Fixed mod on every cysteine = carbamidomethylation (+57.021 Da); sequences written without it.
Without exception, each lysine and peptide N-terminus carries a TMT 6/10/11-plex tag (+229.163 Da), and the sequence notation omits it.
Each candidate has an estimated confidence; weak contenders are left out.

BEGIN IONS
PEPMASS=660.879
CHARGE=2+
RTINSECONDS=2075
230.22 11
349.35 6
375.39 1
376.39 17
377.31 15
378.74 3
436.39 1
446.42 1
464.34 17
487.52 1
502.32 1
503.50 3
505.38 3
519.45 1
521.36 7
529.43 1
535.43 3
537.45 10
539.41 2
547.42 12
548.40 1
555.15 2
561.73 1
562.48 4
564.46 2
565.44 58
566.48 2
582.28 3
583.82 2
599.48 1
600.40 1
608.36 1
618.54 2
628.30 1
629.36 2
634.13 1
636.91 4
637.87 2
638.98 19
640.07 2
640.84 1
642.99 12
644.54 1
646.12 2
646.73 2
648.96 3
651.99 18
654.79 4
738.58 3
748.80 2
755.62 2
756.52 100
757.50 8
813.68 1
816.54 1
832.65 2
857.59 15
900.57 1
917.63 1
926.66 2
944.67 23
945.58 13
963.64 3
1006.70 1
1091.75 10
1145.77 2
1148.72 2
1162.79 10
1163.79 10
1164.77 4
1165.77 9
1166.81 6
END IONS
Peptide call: FSTPPGEK
Probability: 99%
Elemental formula: C55[13C]8H99N11[15N]2O17
Monoisotopic mass: 1319.7491 Da
Intensity explained: 65%
Bonds covered: 6 of 7
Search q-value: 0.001
Order taken from the database: none
Fragment matches: 376.39 -> y1+ | 505.38 -> y2+ | 562.48 -> y3+ | 756.52 -> y5+ | 378.74 -> y5++ | 857.59 -> y6+ | 944.67 -> y7+ | 377.31 -> b1+ | 464.34 -> b2+ | 565.44 -> b3+ | 945.58 -> b7+ | 738.58 -> y5-H2O+ | 547.42 -> b3-H2O+ | 349.35 -> a1+ | 537.45 -> a3+ | 651.99 -> prec-H2O++ | 548.40 -> b3-H2O+ 13C | 566.48 -> b3+ 13C | 757.50 -> y5+ 13C

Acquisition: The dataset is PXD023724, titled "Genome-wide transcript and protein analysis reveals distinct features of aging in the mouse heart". The sample comes from Mus musculus. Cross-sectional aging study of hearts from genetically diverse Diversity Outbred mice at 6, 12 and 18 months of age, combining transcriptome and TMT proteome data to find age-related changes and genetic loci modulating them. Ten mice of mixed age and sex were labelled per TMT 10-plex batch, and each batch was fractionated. Experimental condition: strain: Diversity Outbred; material: heart; mixed in run: 10 mice of ages 6, 12 and 18 months, both sexes. The digestion used trypsin. Note that the data were acquired on Orbitrap Fusion with CID fragmentation. Low-resolution MS/MS; allow 0.5 m/z on fragment masses.